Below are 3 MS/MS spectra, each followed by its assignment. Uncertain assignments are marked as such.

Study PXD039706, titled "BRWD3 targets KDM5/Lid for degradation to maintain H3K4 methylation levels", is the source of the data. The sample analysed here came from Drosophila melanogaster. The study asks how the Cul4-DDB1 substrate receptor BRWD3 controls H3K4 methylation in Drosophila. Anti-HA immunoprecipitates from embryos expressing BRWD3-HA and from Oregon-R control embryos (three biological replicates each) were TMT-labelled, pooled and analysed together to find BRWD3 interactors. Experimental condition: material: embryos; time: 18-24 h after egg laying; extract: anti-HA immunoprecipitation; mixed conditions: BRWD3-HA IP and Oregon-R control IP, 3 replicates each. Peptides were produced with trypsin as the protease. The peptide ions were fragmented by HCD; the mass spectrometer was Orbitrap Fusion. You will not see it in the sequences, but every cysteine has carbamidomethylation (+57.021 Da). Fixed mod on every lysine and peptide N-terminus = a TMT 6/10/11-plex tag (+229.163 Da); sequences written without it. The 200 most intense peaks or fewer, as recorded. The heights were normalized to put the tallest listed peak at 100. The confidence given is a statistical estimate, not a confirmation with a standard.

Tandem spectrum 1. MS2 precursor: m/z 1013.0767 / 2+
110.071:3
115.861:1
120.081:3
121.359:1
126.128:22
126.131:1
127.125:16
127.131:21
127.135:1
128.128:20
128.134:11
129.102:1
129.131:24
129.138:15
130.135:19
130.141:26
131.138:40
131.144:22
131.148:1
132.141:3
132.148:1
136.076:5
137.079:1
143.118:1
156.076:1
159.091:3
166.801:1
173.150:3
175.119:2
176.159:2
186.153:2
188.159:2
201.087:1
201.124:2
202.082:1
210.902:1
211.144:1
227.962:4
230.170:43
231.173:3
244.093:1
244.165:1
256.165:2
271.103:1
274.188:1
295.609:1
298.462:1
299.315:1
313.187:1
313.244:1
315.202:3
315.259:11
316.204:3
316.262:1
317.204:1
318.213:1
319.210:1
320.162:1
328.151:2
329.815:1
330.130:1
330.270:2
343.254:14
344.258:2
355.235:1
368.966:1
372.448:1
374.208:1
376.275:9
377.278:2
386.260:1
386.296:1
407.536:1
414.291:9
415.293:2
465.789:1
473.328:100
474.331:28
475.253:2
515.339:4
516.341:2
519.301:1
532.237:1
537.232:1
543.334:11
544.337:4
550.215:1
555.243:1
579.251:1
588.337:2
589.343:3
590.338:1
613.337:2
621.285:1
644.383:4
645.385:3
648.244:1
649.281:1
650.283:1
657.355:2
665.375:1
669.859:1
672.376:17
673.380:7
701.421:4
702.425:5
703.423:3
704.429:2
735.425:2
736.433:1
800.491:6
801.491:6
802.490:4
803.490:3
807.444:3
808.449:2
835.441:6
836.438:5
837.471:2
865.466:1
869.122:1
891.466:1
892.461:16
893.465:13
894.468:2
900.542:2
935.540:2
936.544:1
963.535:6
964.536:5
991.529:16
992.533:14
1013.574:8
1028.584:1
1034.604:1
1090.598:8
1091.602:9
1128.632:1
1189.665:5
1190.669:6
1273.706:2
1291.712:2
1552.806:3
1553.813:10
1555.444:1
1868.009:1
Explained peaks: y1 376.275; y2 473.328; y4 735.425; y6 935.540; y7 1034.604; b1 343.254; b2 414.291; b3 543.334; b4 672.376; b5 835.441; b6 892.461; b7 991.529; b8 1090.598; b9 1189.665; b12 1552.806; a1 315.259; a2 386.296; a3 515.339; a4 644.383; a5 807.444; a7 963.535; int. AE 201.087; int. VT 201.124; int. GVV 256.165; int. YGV 320.162; int. AEE 330.130; int. GVVV 355.235; imm F 120.081; imm Y 136.076; cleaved tag 230.170; tag reporter 126.128; tag reporter 126.131; tag reporter 127.125; tag reporter 127.131; tag reporter 127.135; tag reporter 128.128; tag reporter 128.134; tag reporter 129.131; tag reporter 129.138; tag reporter 130.135; tag reporter 130.141; tag reporter 131.138; tag reporter 131.144; tag reporter 131.148; tag reporter isotope 132.141; tag reporter isotope 132.148; imm Y isotope 137.079; cleaved tag isotope 231.173; a1 isotope 316.262; b1 isotope 344.258; y1 isotope 377.278; b2 isotope 415.293; y2 isotope 474.331; a3 isotope 516.341; b3 isotope 544.337; a4 isotope 645.385; b4 isotope 673.380; y4 isotope 736.433; a5 isotope 808.449; b5 isotope 836.438; b6 isotope 893.465; b6 2nd isotope 894.468; y6 isotope 936.544; a7 isotope 964.536; b7 isotope 992.533; b8 isotope 1091.602; b9 isotope 1190.669
Candidate sequences: {"IAEEYGVVVTFDPK": "fairly confident"}
Formula: C89[13C]8H151N17[15N]2O27 | Protein match: Glutamine synthetase 1, mitochondrial (Gs1, P20477) | Protein positions: 264-277 | Observed mass: 2024.139 Da | Residues whose order the peaks leave open: F11-D12

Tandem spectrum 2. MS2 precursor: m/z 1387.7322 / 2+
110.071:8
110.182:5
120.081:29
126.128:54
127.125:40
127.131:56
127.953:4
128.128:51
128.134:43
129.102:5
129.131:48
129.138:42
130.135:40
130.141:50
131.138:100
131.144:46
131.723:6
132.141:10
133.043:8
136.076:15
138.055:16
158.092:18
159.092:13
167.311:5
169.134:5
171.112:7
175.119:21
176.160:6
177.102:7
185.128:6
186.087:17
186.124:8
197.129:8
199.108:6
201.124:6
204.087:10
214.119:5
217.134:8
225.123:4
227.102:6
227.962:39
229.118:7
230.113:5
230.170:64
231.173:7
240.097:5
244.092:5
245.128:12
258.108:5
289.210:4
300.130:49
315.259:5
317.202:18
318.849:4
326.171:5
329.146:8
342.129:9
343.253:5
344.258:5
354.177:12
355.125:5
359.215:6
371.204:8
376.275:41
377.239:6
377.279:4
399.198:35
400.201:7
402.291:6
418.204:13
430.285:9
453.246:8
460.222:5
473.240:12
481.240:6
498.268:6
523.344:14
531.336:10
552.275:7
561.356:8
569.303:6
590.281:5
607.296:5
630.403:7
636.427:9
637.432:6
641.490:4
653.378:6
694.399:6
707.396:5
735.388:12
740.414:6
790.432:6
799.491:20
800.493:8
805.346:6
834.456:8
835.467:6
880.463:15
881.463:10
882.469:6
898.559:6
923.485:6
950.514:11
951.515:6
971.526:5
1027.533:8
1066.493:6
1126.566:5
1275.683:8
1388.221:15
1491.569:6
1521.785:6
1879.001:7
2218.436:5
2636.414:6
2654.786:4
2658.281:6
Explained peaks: y1 175.119; y3 418.204; y7 805.346; b1 317.202; b2 430.285; b3 531.336; b4 694.399; b6 880.463; b7 1027.533; y1-17 158.092; a1 289.210; a2 402.291; imm F 120.081; imm Y 136.076; cleaved tag 230.170; tag reporter 126.128; tag reporter 127.125; tag reporter 127.131; tag reporter 128.128; tag reporter 128.134; tag reporter 129.131; tag reporter 129.138; tag reporter 130.135; tag reporter 130.141; tag reporter 131.138; tag reporter 131.144; tag reporter isotope 132.141; cleaved tag isotope 231.173; b6 isotope 881.463; b6 2nd isotope 882.469
Candidate sequences: {"SITYADFINLELVLFSNADNER isolated at M+1": "leaning"}
Observed mass: 2773.450 Da (M+1 peak)

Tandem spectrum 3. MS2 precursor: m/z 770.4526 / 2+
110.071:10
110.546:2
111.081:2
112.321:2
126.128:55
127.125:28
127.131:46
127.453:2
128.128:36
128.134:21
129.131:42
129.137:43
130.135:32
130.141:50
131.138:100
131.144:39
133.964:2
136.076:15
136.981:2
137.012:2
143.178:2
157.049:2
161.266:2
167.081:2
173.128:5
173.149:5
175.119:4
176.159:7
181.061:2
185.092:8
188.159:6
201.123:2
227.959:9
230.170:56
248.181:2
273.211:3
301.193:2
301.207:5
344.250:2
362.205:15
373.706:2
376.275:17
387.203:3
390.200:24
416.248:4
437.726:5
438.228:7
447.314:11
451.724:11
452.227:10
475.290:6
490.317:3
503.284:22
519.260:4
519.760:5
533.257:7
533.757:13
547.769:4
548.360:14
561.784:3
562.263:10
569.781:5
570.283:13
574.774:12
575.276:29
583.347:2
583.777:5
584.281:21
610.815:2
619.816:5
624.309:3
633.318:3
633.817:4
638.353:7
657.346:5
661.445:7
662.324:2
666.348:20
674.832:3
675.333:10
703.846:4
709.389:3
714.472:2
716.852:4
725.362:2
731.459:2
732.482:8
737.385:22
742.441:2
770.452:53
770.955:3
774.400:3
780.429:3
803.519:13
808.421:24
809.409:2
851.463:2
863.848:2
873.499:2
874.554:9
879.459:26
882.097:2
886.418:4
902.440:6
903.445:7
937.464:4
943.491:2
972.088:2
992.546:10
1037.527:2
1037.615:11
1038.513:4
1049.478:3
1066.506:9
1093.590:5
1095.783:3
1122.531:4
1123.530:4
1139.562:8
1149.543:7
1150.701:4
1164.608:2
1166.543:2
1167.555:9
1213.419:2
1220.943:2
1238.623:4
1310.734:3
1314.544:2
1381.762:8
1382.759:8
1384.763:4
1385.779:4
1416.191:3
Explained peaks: y1 376.275; y2 447.314; y3 548.360; y4 661.445; y5 732.482; y6 803.519; y7 874.554; y8 1037.615; y9 1150.701; b1 390.200; b2 503.284; b3 666.348; b4 737.385; b5 808.421; b6 879.459; b7 992.546; b8 1093.590; y5-18 714.472; a1 362.205; a2 475.290; a3 638.353; a4 709.389; a5 780.429; a6 851.463; parent(2+) 770.452; imm Y 136.076; cleaved tag 230.170; tag reporter 126.128; tag reporter 127.125; tag reporter 127.131; tag reporter 128.128; tag reporter 128.134; tag reporter 129.131; tag reporter 129.137; tag reporter 130.135; tag reporter 130.141; tag reporter 131.138; tag reporter 131.144; parent(2+) isotope 770.955
Candidate sequences: {"CLYAAAITAK": "confident"}
Formula: C64[13C]8H120N14[15N]2O18S | Protein match: Eukaryotic translation elongation factor 2 (eEF2, P13060) | Protein positions: 714-723 | Observed mass: 1538.891 Da | Residues whose order the peaks leave open: none